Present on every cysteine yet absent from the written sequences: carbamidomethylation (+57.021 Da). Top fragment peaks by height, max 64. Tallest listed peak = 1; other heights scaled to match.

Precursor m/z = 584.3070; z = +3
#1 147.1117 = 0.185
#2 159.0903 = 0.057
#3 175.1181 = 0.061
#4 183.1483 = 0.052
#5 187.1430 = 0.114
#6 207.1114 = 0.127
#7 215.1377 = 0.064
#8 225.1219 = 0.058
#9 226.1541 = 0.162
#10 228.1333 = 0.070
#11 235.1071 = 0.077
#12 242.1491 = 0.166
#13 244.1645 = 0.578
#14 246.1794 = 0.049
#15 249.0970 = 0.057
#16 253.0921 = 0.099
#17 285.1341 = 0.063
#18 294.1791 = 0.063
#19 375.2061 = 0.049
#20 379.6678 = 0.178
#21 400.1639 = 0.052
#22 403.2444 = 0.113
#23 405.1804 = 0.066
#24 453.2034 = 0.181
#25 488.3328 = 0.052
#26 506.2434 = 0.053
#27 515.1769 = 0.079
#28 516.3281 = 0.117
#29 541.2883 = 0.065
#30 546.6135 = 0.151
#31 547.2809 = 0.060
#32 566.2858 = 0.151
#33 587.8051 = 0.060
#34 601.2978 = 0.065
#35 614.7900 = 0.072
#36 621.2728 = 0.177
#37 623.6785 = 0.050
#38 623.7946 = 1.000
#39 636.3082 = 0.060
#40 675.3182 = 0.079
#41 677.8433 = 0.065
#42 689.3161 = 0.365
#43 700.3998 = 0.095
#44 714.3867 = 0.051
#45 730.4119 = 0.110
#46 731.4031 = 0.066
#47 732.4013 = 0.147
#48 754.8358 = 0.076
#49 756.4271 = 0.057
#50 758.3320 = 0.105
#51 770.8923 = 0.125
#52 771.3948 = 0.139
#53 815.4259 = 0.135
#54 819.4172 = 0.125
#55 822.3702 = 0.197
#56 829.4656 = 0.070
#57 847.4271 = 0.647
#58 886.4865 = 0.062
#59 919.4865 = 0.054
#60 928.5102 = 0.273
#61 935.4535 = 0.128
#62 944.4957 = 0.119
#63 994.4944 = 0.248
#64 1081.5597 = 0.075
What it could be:
1. IPSVSWHDVGGLQEVK: 0.90
PTMs: none | Calculated mass: 1749.9050 Da | Error: -3.3 ppm | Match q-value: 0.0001 | Precursor neutral mass: 1749.899 Da | Order not fixed by the main ion series: S3-V4, S5-W6, G10-E14
What each peak is: 147.1117 y1; 246.1794 y2; 730.4119 y7; 829.4656 y8; 944.4957 y9; 1081.5597 y10; 541.2883 y10(2+); 677.8433 y12(2+); 770.8923 y14(2+); 819.4172 y15(2+); 546.6135 y15(3+); 183.1483 a2; 159.0903 imm(W); 771.3948 y14(2+) 13C
Probably mixed in: RVFITDDFHDMMPK/3 at m/z 584.61, with 244.1645 y2; 375.2061 y3; 403.2444 b3; 506.2434 y4; 516.3281 b4; 621.2728 y5; 732.4013 b6; 758.3320 y6; 847.4271 b7; 994.4944 b8

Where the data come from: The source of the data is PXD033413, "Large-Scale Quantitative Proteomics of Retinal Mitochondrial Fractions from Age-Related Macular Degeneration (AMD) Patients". Source species: Homo sapiens. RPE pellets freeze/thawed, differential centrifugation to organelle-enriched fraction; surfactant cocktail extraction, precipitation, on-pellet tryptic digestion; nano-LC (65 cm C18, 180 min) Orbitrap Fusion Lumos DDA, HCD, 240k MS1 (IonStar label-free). Proteolysis was carried out with trypsin. Data acquired on Orbitrap Fusion Lumos.